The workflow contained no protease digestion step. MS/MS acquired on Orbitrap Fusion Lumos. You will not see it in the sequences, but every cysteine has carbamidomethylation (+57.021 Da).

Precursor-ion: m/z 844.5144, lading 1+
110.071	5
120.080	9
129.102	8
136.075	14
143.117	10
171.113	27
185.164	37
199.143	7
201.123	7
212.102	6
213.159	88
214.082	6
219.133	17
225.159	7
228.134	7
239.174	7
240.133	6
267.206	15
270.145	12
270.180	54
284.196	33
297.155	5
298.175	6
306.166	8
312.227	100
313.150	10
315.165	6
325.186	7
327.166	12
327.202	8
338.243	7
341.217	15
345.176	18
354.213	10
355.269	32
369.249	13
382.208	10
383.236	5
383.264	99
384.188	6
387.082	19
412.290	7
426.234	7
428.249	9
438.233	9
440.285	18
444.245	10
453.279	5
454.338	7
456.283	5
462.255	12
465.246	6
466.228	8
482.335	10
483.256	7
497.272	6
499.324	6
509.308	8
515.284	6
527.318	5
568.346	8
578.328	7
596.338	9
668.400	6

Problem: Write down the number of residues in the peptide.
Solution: Length: 9 residues.

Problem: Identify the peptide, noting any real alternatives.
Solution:
1) LVVAVGSSL, strong, 90%
2) VLGLVSGLS, very weak, 5%

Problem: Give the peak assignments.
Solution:
mz,ion
219.133,y2
306.166,y3
462.255,y5
213.159,b2
312.227,b3
383.264,b4
482.335,b5
201.123,y2-H2O
345.176,y4-H2O
444.245,y5-H2O
515.284,y6-H2O
185.164,a2
355.269,a4
454.338,a5
143.117,internal-VA-CO
171.113,internal-VA
199.143,internal-VV
228.134,internal-AVG
270.180,internal-VVA
315.165,internal-AVGS
327.202,internal-VAVG
369.249,internal-VVAV

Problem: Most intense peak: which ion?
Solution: It is b3 at m/z 312.227: the first 3 residues (LVV), charge 1+.

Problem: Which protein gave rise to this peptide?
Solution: WD repeat and coiled-coil-containing protein (WDCP, Q9H6R7, Homo sapiens), residues 171 to 179.

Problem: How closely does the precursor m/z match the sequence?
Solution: A theoretical m/z of 844.5138 puts the error at +0.7 ppm.